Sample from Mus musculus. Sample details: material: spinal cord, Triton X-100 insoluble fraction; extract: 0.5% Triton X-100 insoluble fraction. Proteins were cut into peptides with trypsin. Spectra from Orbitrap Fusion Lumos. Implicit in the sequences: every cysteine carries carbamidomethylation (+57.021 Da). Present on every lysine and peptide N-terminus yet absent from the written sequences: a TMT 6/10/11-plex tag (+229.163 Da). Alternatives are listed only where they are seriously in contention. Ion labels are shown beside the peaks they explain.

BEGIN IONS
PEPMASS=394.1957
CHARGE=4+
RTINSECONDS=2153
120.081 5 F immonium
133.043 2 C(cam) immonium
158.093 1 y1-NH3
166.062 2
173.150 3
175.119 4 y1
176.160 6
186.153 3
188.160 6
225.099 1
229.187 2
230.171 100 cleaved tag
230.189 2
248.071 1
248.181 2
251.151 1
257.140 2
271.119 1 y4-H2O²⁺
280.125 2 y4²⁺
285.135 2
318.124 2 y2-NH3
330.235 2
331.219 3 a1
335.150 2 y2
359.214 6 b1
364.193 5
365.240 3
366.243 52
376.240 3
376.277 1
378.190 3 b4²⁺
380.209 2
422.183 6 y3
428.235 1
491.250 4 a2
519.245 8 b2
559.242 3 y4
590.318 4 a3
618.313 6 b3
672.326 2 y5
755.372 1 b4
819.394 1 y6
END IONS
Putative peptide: ECVHFIHSCR, probability 0.99
Modified residues: only the fixed ones | Molecular formula: C64[13C]4H105N20[15N]O18S2 | Calculated mass: 1572.7492 Da | Intensity explained: 62% | Observed mass: 1572.754 Da | Stretches of unproven order: none